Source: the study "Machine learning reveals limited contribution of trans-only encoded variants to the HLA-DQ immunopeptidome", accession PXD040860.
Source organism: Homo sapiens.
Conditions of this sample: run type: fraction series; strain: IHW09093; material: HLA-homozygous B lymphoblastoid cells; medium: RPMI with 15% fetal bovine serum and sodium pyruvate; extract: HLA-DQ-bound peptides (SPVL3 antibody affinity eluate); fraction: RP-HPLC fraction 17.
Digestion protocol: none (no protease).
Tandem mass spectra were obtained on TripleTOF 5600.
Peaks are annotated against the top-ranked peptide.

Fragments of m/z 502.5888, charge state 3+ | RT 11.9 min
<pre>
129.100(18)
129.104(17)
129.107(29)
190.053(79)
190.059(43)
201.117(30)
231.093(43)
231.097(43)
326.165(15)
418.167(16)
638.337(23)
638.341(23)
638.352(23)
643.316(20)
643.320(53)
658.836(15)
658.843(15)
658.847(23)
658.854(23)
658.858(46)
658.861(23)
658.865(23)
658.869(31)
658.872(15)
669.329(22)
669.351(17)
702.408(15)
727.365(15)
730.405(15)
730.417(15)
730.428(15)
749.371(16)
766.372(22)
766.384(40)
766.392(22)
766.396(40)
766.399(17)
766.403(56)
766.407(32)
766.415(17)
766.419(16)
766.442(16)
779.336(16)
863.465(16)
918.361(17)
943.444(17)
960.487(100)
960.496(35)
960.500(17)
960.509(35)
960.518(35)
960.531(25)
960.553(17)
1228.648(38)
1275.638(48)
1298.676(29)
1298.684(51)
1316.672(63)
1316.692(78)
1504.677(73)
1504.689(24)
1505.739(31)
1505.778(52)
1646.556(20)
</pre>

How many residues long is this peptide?
Residue count: 13.

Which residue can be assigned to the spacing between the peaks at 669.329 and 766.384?
The residue mass of proline (P) is 97.053, which matches the gap of 97.055.

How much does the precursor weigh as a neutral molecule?
The neutral mass is 1504.745 Da, from (m/z − 1.00728) × 3.

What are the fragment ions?
231.10 (y2 +PD), 669.33 (y6), 766.38 (y7 +P), 960.49 (y9 +PP), 1316.69 (y12 +EVK), 658.85 (y12^2+), 190.05 (b1 +(ac)-M(ox)), 418.17 (b3 +EV), 643.32 (b5 +KP), 1275.64 (b11), 638.34 (b11^2+), 326.17 (y6-H2O^2+), 749.37 (y7-NH3), 943.44 (y9-NH3), 1298.68 (y12-H2O), 1505.74 (p)

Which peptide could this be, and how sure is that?
(ac)-M(ox)EVKPPPGRPQPD 99%

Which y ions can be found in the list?
y2, y6, y7, y9 and y12.